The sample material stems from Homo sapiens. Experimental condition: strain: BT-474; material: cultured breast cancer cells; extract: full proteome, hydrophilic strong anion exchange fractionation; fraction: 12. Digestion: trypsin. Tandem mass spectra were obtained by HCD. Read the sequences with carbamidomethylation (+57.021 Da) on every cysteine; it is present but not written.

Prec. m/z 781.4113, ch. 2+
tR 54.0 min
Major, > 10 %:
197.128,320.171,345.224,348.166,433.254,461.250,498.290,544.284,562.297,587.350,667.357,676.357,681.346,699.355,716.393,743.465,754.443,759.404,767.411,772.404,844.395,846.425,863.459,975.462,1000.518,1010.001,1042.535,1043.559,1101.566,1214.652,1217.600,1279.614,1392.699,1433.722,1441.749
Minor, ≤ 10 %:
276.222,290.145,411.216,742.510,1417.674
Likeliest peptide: [Gln->pyro-Glu]-QVHLTHFELEGLR - 0.99
Formula: C71H108N20O20; Share of listed intensity explained: 69%; Backbone bonds with an ion: 8 of 12; Protein match: Lysine-specific demethylase 2A (KDM2A, Q9Y2K7); Protein positions: 450-462; Measured neutral mass: 1560.808 Da; Residues the ladder does not order: Q1-V2, L9-E10, G11-R13
Fragment matches:
- y9, 1101.57
- b3, 348.17
- y8, 1000.52
- y7, 863.46
- prec-H2O^2, 772.40
- b4, 461.25
- b5, 562.30
- y10, 1214.65
- y11^2, 676.36
- y6, 716.39
- y3, 345.22
- a4, 433.25
- y5, 587.35
- b5-H2O, 544.28
- b7, 846.43
- b8, 975.46
- b6, 699.36
- b10, 1217.60
- a3, 320.17
- y11-H2O^2, 667.36
- b6-H2O, 681.35